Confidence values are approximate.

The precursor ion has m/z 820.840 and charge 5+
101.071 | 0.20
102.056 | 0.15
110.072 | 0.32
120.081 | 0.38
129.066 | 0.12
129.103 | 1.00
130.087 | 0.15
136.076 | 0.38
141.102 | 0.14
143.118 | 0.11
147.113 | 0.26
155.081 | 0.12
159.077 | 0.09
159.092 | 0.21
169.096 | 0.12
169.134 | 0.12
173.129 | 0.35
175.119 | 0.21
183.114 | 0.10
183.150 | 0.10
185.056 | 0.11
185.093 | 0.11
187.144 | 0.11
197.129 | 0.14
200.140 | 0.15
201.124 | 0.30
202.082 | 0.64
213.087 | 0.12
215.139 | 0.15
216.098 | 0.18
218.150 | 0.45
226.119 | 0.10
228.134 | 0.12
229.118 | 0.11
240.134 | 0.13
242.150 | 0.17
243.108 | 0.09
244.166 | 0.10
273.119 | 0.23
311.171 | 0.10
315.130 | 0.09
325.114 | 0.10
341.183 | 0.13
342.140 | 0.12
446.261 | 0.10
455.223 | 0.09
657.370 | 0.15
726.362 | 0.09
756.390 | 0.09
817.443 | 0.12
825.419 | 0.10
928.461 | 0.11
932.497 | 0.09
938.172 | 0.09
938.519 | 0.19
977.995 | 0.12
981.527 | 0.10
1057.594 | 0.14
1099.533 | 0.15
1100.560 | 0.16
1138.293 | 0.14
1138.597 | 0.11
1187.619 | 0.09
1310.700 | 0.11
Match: SNASLTNNQNLIQSLKEDLNKVRTEKETIQKDLDAK isolated at M+1
ID confidence: 55%
Precursor neutral mass: 4099.164 Da (M+1 peak)
Peak annotations:
- 101.071: immonium Q
- 102.056: immonium E
- 129.103: y1-H2O
- 130.087: y1-NH3
- 147.113: y1
- 185.056: b2-NH3
- 200.140: y2-H2O
- 201.124: y2-NH3
- 202.082: b2
- 218.150: y2
- 273.119: b3
- 342.140: b4-H2O
- 446.261: y4
- 455.223: b5-H2O
- 817.443: y7

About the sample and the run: Sampled organism(s): Homo sapiens. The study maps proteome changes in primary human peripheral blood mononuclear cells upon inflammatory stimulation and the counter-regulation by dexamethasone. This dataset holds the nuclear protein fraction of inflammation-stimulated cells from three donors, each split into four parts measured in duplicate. Conditions of this sample: material: peripheral blood mononuclear cells; treatment: inflammatory stimulation; extract: nuclear proteins; method: Q Exactive LC-MS/MS. Protease used: trypsin. MS2 fragmentation method: HCD.